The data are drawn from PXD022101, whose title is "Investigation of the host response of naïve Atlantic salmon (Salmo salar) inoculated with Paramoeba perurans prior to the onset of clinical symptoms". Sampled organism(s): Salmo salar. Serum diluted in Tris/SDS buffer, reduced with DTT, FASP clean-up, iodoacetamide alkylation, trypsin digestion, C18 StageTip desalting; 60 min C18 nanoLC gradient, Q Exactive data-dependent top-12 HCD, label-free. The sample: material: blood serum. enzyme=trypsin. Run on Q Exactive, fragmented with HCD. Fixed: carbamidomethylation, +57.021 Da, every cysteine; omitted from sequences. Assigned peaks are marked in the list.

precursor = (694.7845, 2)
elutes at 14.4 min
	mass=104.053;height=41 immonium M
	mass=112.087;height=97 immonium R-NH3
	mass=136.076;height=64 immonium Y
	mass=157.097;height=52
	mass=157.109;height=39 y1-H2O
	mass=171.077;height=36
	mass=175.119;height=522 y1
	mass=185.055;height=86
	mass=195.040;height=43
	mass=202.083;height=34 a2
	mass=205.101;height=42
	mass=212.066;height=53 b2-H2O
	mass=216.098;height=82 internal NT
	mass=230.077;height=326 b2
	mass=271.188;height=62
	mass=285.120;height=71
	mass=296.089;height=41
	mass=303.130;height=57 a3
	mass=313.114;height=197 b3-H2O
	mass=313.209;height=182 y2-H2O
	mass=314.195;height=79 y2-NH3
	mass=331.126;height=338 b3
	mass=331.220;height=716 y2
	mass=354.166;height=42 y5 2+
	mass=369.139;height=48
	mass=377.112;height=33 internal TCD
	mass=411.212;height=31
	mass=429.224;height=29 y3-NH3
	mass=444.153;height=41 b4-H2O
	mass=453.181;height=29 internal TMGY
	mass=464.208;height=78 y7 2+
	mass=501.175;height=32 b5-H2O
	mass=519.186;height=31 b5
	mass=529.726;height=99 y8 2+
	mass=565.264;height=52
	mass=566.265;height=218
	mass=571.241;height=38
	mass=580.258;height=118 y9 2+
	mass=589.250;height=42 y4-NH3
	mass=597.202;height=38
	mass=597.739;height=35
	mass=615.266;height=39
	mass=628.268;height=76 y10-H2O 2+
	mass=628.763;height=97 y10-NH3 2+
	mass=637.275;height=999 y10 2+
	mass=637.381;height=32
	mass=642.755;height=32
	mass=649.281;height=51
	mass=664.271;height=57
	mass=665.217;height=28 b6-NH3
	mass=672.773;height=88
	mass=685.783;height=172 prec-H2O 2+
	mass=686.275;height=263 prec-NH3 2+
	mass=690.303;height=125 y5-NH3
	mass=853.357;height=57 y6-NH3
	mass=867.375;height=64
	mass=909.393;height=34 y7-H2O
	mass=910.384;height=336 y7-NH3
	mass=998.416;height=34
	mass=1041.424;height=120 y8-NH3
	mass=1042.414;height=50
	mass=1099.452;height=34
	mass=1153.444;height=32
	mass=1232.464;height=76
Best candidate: DNTMGYTCDRR 99%
Modified residues: only the fixed ones
Elemental formula: C53H85N19O21S2
Calculated monoisotopic mass: 1387.5609 Da
Mass error: -4.6 ppm
Share of listed intensity explained: 79%
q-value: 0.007
Order not fixed by the main ion series: T7-D9